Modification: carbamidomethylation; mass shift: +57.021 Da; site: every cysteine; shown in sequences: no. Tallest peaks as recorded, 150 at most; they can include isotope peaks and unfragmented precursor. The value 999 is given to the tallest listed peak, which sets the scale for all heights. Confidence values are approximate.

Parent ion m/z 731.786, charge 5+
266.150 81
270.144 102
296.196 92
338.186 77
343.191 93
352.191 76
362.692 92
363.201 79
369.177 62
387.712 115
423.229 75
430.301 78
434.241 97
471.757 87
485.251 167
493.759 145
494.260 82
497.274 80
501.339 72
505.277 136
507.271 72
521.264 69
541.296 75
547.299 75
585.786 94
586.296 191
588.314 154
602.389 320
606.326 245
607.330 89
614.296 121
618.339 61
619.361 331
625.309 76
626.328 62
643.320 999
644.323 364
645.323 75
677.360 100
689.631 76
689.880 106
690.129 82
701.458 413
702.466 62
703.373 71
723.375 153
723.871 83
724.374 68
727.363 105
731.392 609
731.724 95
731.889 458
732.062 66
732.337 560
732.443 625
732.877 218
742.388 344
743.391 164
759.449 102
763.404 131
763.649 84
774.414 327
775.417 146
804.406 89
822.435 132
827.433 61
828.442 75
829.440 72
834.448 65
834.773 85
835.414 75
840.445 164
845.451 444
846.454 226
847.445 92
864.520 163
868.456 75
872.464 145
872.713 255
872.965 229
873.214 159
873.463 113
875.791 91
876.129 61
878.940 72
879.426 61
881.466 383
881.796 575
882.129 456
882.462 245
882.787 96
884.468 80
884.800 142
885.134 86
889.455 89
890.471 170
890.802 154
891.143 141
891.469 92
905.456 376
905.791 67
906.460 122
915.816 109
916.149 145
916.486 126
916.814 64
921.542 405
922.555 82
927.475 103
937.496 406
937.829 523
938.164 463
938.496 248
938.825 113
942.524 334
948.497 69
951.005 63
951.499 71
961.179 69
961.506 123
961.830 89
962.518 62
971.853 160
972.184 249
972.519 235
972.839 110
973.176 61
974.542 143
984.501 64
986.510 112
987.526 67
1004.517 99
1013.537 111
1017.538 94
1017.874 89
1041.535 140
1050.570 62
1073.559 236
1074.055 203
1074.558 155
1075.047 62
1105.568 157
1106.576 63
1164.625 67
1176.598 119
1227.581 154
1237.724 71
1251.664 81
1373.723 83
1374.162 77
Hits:
- APPPAATPAAPAPAAEKPVEKPGHQVTSPFVGTFYR - 90%
PTMs: none | Elemental formula: C169H256N44O47 | Calculated monoisotopic mass: 3653.8995 Da | Intensity explained: 43% | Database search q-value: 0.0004 | From protein: Biotin carboxyl carrier protein of acetyl-CoA carboxylase (accB, Q1D0B8) | Protein's organism: Myxococcus xanthus | Measured neutral mass: 3653.894 Da | Stretches of unproven order: A1-P3, P11-A12, P13-S28, Y35-R36
Peaks accounted for: 643.320 y5, 881.796 y24^3 isotope, 937.829 y26^3 isotope, 938.164 y26^3 2nd isotope, 882.129 y24^3 2nd isotope, 845.451 b10, 937.496 y26^3, 881.466 y24^3, 644.323 y5 isotope, 742.388 y6, 774.414 b9, 972.184 b30^3 isotope, 938.496 y26^3 3rd isotope, 882.462 y24^3 3rd isotope, 606.326 b7, 972.519 b30^3 2nd isotope, 846.454 b10 isotope, 586.296 y4, 890.471 b28^3, 485.251 y3, 743.391 y6 isotope, 971.853 b30^3, 588.314 b7-H2O, 890.802 b28^3 isotope, 775.417 b9 isotope, 493.759 y8^2, 891.143 b28^3 2nd isotope, 505.277 b6, 961.506 y27^3 isotope, 986.510 y8, 1013.537 b12, 270.144 internal ATP, 434.241 b5, 362.692 y6-H2O^2, 889.455 y7, 607.330 b7 isotope, 494.260 y8^2 isotope, 266.150 b3, 497.274 internal PAAEK, 363.201 b4, 338.186 y2, 625.309 y5-H2O, 645.323 y5 2nd isotope, 703.373 b8, 961.179 y27^3, 369.177 internal PAAE, 1050.570 b23-NH3^2, 827.433 b10-H2O

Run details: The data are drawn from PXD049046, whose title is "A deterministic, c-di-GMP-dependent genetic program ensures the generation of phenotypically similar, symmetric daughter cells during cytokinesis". Species sampled: Myxococcus xanthus. Recorded for this sample: material: cells; treatment: biotin 100 µM and cephalexin 35 µg/ml; time: 4 h; medium: 1% CTT liquid medium; extract: streptavidin enrichment of biotinylated proteins, on-bead tryptic digest. Protease for the digest: trypsin. MS2 spectra: HCD, acquired on Orbitrap Exploris 480.